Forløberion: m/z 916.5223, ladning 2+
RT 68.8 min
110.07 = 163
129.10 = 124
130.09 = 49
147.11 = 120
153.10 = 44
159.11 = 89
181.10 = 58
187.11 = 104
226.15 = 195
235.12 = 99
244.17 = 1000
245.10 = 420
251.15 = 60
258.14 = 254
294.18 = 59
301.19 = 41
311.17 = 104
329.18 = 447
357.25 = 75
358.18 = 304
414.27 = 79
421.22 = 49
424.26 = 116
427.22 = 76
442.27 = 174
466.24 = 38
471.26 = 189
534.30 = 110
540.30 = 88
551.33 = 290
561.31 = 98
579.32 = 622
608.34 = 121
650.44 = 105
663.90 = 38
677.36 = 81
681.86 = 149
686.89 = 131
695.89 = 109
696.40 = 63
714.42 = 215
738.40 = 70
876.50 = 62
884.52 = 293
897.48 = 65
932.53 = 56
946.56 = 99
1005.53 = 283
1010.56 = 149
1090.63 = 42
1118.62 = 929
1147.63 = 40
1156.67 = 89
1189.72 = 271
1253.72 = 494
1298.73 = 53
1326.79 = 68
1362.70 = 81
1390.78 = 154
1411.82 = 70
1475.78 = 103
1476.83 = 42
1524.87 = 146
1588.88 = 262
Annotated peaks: 110.07 imm. H | 129.10 y1-H2O | 130.09 y1-NH3 | 147.11 y1 | 159.11 a2 | 187.11 b2 | 226.15 y2-H2O | 235.12 internal HP | 244.17 y2 | 245.10 internal PM(ox) | 251.15 internal IH | 258.14 b3 | 301.19 a4 | 311.17 b4-H2O | 329.18 b4 | 357.25 y3 | 358.18 internal IPM(ox) | 414.27 a5 | 424.26 b5-H2O | 427.22 internal PSLE | 442.27 b5 | 471.26 internal IPM(ox)L | 540.30 internal PSLEI | 551.33 a6 | 561.31 b6-H2O | 579.32 b6 | 608.34 b12^2 | 663.90 y12-CH4SO^2 | 681.86 b13^2 | 686.89 y12-H2O^2 | 695.89 y12^2 | 714.42 y6 | 738.40 b14^2 | 884.52 precursor-CH4SO^2 | 1005.53 b10 | 1090.63 a11 | 1118.62 b11 | 1156.67 y10 | 1189.72 y11-CH4SO | 1253.72 y11 | 1362.70 b13 | 1390.78 y12 | 1475.78 b14 | 1524.87 b15-CH4SO | 1588.88 b15
Possible peptides: {"SVAAIHPSLEIPM(ox)LIPK": "near certain"}
Modifications: oxidation on M13; Chemical formula: C84H142N20O23S; Calculated monoisotopic mass: 1831.0277 Da; Precursor mass error: +1.3 ppm; Intensity explained: 88%; Measured neutral mass: 1831.030 Da; Order taken from the database: S1-V2, S8-E10

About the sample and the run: This one is from Homo sapiens. The peptides result from digestion with trypsin. Fragmentation | HCD.